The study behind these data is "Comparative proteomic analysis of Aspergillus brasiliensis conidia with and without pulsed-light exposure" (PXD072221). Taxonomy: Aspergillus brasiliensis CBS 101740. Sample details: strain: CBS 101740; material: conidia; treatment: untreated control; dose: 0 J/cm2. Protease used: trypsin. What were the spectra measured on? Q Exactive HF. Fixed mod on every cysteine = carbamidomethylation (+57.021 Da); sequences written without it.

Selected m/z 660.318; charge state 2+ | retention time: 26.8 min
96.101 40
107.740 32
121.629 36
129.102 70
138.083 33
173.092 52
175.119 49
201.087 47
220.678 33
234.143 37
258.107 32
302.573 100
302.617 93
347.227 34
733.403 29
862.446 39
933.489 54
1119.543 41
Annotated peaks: 234.143 y2 +SK | 347.227 y3 +I | 733.403 y7 | 862.446 y8 +E | 933.489 y9 +A | 1119.543 y11 +GE | 201.087 b2 +AE | 258.107 b3 +G | 129.102 y1-H2O | 173.092 a2
Plausible peptides:
1) AEGEAESADIISK | very strong
Modified residues: none | Matched intensity: 51% | Bond coverage: 7 of 12 | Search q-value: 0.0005 | Residues whose order the peaks leave open: A1-E2, S7-I10, S12-K13